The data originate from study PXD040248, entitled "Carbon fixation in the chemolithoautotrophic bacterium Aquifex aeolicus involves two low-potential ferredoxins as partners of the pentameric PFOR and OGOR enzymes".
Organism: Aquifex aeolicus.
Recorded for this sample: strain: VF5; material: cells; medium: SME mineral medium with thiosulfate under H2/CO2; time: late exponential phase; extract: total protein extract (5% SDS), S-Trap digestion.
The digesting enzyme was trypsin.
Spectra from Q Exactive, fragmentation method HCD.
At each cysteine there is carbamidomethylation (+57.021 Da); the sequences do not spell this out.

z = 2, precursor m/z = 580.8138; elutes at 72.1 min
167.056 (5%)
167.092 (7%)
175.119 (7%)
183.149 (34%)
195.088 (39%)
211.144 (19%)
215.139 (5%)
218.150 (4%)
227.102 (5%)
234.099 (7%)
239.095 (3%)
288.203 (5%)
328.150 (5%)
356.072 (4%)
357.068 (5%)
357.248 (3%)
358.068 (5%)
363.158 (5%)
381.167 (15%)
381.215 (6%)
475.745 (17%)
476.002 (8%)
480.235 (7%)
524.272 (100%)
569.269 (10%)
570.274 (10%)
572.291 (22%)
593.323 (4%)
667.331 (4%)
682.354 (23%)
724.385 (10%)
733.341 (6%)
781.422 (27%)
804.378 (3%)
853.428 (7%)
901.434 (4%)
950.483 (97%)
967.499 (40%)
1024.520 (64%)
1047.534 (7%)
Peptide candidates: {"LPPETLEYAK": 0.99}
Chemical formula: C54H85N11O17; Precursor error: +0.5 ppm; Share of listed intensity explained: 51%; From protein: Ribosome-binding ATPase YchF (ychF, O66865); Residues: 186-195; Taxon: Aquifex aeolicus; Observed mass: 1159.613 Da
Peak identities: 218.15 [y2]; 381.22 [y3]; 724.39 [y6]; 853.43 [y7]; 950.48 [y8]; 475.75 [y8^2]; 1047.53 [y9]; 524.27 [y9^2]; 211.14 [b2]; 183.15 [a2]; 215.14 [TL internal]; 227.10 [PE internal]; 328.15 [PET internal]; 570.27 [PETLE internal]; 667.33 [PPETLE internal]; 733.34 [PETLEY internal]
Probable co-eluting peptide: HGWVLSYGSR [z=2] - 175.12 [y1]; 195.09 [b2]; 381.17 [b3]; 480.24 [b4]; 569.27 [y5]; 593.32 [b5]; 682.35 [y6]; 781.42 [y7]; 967.50 [y8]; 1024.52 [y9]